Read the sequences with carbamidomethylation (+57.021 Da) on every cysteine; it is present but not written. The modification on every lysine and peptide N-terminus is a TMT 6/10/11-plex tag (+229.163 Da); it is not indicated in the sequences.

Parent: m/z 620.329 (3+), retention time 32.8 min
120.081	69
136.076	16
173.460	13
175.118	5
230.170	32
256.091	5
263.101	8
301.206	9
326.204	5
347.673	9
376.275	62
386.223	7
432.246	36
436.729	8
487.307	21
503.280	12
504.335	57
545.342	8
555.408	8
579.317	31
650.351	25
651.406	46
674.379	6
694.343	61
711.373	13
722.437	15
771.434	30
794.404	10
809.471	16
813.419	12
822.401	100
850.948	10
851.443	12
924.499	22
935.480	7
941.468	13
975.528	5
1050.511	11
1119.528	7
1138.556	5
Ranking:
1. AMFDQIDSAFQK - 0.99
Calculated monoisotopic mass: 1857.9701 Da
Share of listed intensity explained: 74%
Precursor neutral mass: 1857.965 Da
Order taken from the database: none
Peak identities:
120.081 F immonium
230.170 tag ion
263.101 int FD
301.206 b1+
326.204 y3++
376.275 y1+
432.246 b2+
487.307 y2-NH3+
504.335 y2+
579.317 b3+
651.406 y3+
694.343 b4+
722.437 y4+
794.404 a5+
809.471 y5+
822.401 b5+
924.499 y6+
935.480 b6+
1050.511 b7+
1119.528 b8-H2O+

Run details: Sample species: Arabidopsis thaliana. Quantitative proteomics of Arabidopsis thaliana seedlings comparing the gr1 mutant with wild type. Samples were TMT 6-plex labelled, pooled and fractionated by high pH reverse-phase HPLC, so each run is one fraction of the mixed sample. Enzyme: trypsin. MS instrument: Q Exactive | fragmentation: HCD.